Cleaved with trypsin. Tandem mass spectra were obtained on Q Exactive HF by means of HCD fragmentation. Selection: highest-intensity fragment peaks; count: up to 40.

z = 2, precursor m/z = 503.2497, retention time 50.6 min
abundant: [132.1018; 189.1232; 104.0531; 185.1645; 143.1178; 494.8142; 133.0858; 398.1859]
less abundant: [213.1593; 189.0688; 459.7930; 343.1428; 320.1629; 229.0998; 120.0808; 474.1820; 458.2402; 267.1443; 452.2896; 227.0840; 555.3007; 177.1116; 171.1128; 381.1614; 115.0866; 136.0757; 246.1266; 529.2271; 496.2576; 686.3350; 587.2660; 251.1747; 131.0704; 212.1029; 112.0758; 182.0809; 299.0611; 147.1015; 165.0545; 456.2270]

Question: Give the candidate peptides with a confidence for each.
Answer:
1. LVMGGPMMGL (0.99)

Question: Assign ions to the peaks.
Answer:
| m/z | ion |
|---|---|
| 132.1018 | y1 |
| 189.1232 | y2 |
| 104.0531 | imm. M |
| 185.1645 | a2 |
| 213.1593 | b2 |
| 189.0688 | internal MG |
| 343.1428 | internal MGGP |
| 320.1629 | y3 |
| 229.0998 | internal PM |
| 458.2402 | b5 |
| 555.3007 | b6 |
| 171.1128 | y2-H2O |
| 686.3350 | b7 |
| 212.1029 | internal GGP |

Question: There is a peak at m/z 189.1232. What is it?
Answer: The ion observed at m/z 189.1232 is y2. It represents the last 2 residues (GL), charge 1+.